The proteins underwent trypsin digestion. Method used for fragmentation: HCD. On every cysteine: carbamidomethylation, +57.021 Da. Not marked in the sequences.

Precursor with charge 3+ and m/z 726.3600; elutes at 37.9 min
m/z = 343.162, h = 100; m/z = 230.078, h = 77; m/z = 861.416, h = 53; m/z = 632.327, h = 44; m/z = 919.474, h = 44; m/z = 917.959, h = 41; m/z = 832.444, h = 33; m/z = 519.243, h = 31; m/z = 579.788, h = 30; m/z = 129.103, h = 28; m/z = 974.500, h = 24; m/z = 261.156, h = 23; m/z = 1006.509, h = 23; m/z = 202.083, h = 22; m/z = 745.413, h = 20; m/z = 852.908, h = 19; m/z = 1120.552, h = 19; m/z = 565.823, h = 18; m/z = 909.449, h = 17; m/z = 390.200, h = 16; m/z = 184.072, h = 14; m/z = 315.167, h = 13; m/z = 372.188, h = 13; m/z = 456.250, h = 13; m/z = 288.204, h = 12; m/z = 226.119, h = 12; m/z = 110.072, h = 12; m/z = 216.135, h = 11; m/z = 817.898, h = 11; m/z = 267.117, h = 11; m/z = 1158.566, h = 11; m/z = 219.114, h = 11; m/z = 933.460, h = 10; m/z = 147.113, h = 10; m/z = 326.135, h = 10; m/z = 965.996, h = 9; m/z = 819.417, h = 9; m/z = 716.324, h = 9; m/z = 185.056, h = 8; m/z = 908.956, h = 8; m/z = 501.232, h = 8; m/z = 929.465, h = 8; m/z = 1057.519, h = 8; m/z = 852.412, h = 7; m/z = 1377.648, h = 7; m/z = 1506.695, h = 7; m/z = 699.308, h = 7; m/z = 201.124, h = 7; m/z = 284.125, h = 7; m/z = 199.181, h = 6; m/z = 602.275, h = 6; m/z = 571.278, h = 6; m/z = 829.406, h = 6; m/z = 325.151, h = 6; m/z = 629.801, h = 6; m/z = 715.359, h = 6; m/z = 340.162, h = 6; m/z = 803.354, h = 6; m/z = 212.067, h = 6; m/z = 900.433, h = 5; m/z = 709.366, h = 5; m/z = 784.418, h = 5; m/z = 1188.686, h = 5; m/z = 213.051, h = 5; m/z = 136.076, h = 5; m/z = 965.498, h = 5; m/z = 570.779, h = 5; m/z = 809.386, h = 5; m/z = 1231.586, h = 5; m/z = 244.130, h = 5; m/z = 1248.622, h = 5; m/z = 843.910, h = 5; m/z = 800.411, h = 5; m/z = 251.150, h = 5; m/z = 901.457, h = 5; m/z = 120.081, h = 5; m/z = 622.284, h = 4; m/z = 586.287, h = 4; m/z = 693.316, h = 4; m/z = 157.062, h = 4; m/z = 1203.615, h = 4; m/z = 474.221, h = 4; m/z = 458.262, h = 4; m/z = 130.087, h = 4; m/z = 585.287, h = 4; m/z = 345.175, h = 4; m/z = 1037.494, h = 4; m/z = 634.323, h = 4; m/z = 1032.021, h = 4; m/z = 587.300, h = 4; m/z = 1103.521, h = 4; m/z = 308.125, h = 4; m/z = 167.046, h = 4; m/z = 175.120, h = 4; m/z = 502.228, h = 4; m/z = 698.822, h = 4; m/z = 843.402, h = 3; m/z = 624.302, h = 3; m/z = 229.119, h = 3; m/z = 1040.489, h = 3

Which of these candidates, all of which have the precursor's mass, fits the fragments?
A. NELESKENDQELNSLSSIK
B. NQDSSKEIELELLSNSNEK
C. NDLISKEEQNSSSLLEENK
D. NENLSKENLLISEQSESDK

Option C. Ion matches (b and y): 2 for A, 3 for B, 26 for C and 4 for D.

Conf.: 99%
Ions assigned:
- 147.11: y1
- 261.16: y2
- 390.20: y3
- 519.24: y4
- 632.33: y5
- 745.41: y6
- 832.44: y7
- 919.47: y8
- 1006.51: y9
- 1120.55: y10
- 1248.62: y11
- 1377.65: y12
- 1506.70: y13
- 817.90: y14++
- 861.42: y15++
- 917.96: y16++
- 974.50: y17++
- 1032.02: y18++
- 230.08: b2
- 343.16: b3
- 456.25: b4
- 800.41: b7
- 929.47: b8
- 1057.52: b9
- 586.29: b10++
- 629.80: b11++
- 129.10: y1-H2O
- 130.09: y1-NH3
- 244.13: y2-NH3
- 372.19: y3-H2O
- 501.23: y4-H2O
- 1103.52: y10-NH3
- 1231.59: y11-NH3
- 809.39: y14-NH3++
- 852.41: y15-H2O++
- 852.91: y15-NH3++
- 908.96: y16-H2O++
- 909.45: y16-NH3++
- 965.50: y17-H2O++
- 966.00: y17-NH3++
- 212.07: b2-H2O
- 213.05: b2-NH3
- 325.15: b3-H2O
- 326.14: b3-NH3
- 1040.49: b9-NH3
- 202.08: a2
- 315.17: a3
- 201.12: internal IS
- 216.14: internal SK
- 229.12: internal DL
- 345.18: internal SKE
- 458.26: internal ISKE
- 474.22: internal SKEE